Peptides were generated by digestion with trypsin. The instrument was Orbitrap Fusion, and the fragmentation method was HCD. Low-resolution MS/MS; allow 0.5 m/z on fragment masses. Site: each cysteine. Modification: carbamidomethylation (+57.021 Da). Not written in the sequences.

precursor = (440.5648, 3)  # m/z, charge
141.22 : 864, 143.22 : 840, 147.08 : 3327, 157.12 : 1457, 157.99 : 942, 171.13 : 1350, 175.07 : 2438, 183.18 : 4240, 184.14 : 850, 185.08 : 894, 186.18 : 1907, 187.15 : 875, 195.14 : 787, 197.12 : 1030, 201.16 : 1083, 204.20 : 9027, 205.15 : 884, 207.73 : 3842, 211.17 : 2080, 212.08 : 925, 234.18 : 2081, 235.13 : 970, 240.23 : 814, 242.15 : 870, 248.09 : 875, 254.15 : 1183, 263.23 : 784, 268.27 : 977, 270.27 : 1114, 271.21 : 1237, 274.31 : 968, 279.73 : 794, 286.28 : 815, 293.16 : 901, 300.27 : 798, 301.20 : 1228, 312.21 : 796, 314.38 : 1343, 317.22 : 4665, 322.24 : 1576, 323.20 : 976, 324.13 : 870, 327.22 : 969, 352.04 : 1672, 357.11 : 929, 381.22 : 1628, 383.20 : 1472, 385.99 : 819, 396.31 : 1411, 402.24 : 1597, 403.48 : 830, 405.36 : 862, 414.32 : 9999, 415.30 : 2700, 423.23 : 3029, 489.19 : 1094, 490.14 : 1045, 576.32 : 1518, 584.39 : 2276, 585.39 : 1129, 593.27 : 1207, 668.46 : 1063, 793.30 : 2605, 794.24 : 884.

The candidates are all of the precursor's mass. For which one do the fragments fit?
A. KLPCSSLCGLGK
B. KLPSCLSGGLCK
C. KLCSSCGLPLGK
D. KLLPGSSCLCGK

Best fit: C
Matched b and y ions by option: 7 for A, 3 for B, 13 for C and 3 for D.

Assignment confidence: near certain, 99%
Peak labels:
ion	m/z
y1	147.08
y2-H2O	186.18
y2	204.20
y4(2+)	207.73
b2	242.15
b5-H2O(2+)	279.73
y6(2+)	293.16
y3-NH3	300.27
y3	317.22
y4-H2O	396.31
b3	402.24
y4	414.32
y4 13C	415.30
b4	489.19
b5	576.32
y6	584.39
y6 13C	585.39
b7	793.30
b7 13C	794.24